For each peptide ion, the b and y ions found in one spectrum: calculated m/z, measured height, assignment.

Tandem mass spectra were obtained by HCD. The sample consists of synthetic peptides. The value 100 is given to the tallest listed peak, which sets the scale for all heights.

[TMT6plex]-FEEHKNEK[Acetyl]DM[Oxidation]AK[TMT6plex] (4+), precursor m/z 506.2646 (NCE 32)
-----
224.160 4.00 y2++
297.678 9.00 y3++
355.191 4.00 y4++
376.276 100.00 y1
438.561 4.00 b8+++
440.244 4.00 y5++
447.313 91.02 y2
450.742 16.00 b5++
476.903 47.00 b9+++
507.764 9.00 b6++
525.915 20.00 b10+++
572.285 18.99 b7++
594.348 6.00 y3
657.338 13.00 b8++
709.375 6.00 y4
714.852 58.98 b9++
788.369 8.00 b10++
-----

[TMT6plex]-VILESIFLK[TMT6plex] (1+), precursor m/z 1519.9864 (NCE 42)
-----
329.239 100.00 b1
376.276 20.00 y1
442.323 75.98 b2
489.360 9.00 y2
555.407 42.99 b3
636.428 14.00 y3
684.449 56.01 b4
771.481 47.00 b5
-----

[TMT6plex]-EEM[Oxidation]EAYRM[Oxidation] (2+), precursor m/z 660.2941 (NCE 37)
-----
166.053 41.67 y1
322.154 5.55 y2
359.213 83.35 b1
485.218 5.55 y3
488.255 100.00 b2
556.255 36.11 y4
577.771 58.35 b7++
635.291 25.00 b3
685.297 13.89 y5
764.333 61.13 b4
835.370 61.13 b5
961.375 2.78 y7
998.434 33.33 b6
-----

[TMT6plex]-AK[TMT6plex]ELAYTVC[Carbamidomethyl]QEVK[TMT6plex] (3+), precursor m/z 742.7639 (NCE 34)
-----
301.207 7.00 b1
376.276 100.00 y1
394.258 56.98 b3++
450.800 54.98 b4++
475.344 43.99 y2
486.318 70.02 b5++
567.850 56.98 b6++
604.387 45.00 y3
618.374 50.98 b7++
658.465 6.00 b2
667.908 8.00 b8++
732.445 18.01 y4
747.923 10.00 b9++
787.508 17.00 b3
876.474 5.00 b11++
892.476 39.99 y5
900.592 17.00 b4
971.629 20.00 b5
991.544 13.00 y6
1092.592 9.00 y7
1134.692 13.00 b6
1235.740 13.00 b7
1255.655 8.00 y8
1326.693 50.00 y9
-----

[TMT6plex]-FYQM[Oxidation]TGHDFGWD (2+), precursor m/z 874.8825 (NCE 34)
-----
320.124 12.50 y2
377.146 3.41 y3
377.239 14.77 b1
540.302 14.77 b2
555.766 22.73 b7++
613.279 100.00 b8++
639.241 1.14 y5
668.361 22.73 b3
686.813 26.15 b9++
715.324 50.00 b10++
808.364 4.54 b11++
815.396 9.09 b4
833.321 3.41 y7
916.444 9.09 b5
934.369 2.27 y8
973.465 15.91 b6
1110.524 3.41 b7
1225.551 2.27 b8
-----

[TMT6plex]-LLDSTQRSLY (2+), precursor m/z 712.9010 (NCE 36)
-----
182.081 7.00 y1
295.165 4.00 y2
343.254 37.99 b1
382.197 1.00 y3
456.338 20.00 b2
522.306 30.00 b7++
538.298 6.00 y4
565.822 17.00 b8++
571.365 81.01 b3
622.364 13.00 b9++
658.397 20.00 b4
666.357 5.00 y5
759.445 22.00 b5
767.405 6.00 y6
854.437 100.00 y7
887.504 14.00 b6
969.464 21.00 y8
1043.605 1.00 b7
1082.548 33.01 y9
-----

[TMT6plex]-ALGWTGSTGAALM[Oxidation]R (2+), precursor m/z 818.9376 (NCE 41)
-----
175.119 47.00 y1
301.207 100.00 b1
414.291 38.99 b2
471.313 48.00 b3
657.392 25.00 b4
758.440 18.01 b5
815.461 24.00 b6
902.493 8.00 b7
1003.541 3.00 b8
1060.562 9.00 b9
1131.600 11.00 b10
1202.637 9.00 b11
1315.721 2.00 b12
-----